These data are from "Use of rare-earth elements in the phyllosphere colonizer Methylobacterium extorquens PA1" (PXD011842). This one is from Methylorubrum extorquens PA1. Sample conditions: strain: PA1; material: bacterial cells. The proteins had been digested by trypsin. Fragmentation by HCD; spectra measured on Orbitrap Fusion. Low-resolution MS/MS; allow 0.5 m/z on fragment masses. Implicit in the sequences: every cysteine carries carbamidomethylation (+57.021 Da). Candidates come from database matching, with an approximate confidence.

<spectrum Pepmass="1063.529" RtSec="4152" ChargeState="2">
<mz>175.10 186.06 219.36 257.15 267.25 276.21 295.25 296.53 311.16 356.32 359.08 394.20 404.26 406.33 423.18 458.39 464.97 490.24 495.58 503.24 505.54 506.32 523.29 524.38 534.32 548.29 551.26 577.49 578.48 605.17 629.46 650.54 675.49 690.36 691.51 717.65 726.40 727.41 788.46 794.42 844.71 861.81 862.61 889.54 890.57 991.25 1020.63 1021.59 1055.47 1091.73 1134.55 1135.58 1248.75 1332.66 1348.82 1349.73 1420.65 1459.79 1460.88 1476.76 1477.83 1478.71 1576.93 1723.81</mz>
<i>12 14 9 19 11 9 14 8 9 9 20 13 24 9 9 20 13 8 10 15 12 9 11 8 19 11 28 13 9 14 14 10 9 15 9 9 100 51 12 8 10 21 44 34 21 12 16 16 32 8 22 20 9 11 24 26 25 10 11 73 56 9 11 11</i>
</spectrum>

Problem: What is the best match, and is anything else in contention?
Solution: AGQFFVGATLNMYPGPKGDR
Confidence: 99%

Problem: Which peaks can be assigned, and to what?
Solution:
y1	175.10
y6	629.46
y7	726.40
y8	889.54
y9	1020.63
y10	1134.55
y12	1348.82
y14	1476.76
y15++	788.46
b3	257.15
b4	404.26
b5	551.26
y14-NH3	1459.79
b5-NH3	534.32
b7-NH3	690.36
a5	523.29
p-NH3++	1055.47
y7 isotope	727.41
y8 isotope	890.57
y10 isotope	1135.58
y14-NH3 isotope	1460.88
y14 isotope	1477.83

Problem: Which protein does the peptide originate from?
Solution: Methanol dehydrogenase, alpha subunit (mxaF, A0A1P8QPB7), residues 454 to 473; number of other genes with the same peptide: 1.

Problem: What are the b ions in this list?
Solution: b3, b4 and b5.